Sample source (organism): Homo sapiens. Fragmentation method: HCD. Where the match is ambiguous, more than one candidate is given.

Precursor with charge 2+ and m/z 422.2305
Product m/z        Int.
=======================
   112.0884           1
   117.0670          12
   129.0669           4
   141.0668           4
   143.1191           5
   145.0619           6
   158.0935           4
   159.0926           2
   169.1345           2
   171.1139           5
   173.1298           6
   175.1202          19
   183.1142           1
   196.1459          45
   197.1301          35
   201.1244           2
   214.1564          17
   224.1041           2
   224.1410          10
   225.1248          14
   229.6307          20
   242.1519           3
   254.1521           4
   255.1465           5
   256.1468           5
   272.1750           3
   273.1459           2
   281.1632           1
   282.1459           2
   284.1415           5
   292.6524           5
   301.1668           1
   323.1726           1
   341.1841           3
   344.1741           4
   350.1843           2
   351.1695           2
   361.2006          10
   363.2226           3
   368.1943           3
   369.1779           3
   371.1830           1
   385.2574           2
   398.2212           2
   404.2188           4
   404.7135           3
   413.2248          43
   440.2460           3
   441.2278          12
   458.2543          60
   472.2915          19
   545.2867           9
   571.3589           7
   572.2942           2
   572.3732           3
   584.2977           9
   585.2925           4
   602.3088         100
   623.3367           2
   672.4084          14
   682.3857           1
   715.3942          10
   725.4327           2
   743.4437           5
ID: QLGSPWR 70%; QIGSPWR 30%
These differ only by I and L, which have the same mass.
Neutral mass: 842.446 Da
Fragment annotation for the first candidate:
mz,ion
175.1202,y1+
361.2006,y2+
458.2543,y3+
545.2867,y4+
273.1459,y4++
602.3088,y5+
715.3942,y6+
242.1519,b2+
158.0935,y1-NH3+
344.1741,y2-NH3+
440.2460,y3-H2O+
441.2278,y3-NH3+
584.2977,y5-H2O+
292.6524,y5-H2O++
224.1410,b2-H2O+
225.1248,b2-NH3+
281.1632,b3-H2O+
282.1459,b3-NH3+
368.1943,b4-H2O+
369.1779,b4-NH3+
214.1564,a2+
413.2248,prec-H2O++
117.0670,int(GS-CO)
143.1191,int(LG-CO)
145.0619,int(GS)
171.1139,int(LG)
256.1468,int(PW-CO)
284.1415,int(PW)
112.0884,immonium R-NH3
159.0926,immonium W